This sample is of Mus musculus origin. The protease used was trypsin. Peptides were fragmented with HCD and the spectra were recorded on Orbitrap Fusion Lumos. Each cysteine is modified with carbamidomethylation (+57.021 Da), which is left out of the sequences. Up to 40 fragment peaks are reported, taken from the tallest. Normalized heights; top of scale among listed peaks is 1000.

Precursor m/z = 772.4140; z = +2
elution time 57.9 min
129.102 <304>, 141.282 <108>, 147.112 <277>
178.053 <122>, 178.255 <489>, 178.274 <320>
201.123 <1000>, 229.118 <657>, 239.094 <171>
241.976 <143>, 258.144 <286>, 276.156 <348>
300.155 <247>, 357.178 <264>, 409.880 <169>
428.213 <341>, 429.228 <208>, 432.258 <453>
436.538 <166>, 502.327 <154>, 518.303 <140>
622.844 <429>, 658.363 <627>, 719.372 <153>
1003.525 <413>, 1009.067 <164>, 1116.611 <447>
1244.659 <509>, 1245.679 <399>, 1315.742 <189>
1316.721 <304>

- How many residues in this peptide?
  A total of 14 residues.

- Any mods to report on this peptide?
  Negative.

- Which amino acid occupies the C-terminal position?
  Lysine (K).

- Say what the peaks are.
  y1+ +K 147.11 | y2+ +E 276.16 | y4+ +LI 502.33 | y8+ 1003.53 | y9+ +L 1116.61 | y11+ +GA 1244.66 | y11++ 622.84 | y12++ +A 658.36 | b2+ +DL 229.12 | b3+ +A 300.16 | b4+ +G 357.18 | b5+ +A 428.21 | y1-H2O+ 129.10 | y2-H2O+ 258.14 | a2+ 201.12

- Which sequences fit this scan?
  DLAGALDEKELIEK
Estimated confidence: 99%
Runners-up: nothing close

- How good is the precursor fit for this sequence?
  The theoretical m/z is 772.4143, which gives an error of -0.4 ppm.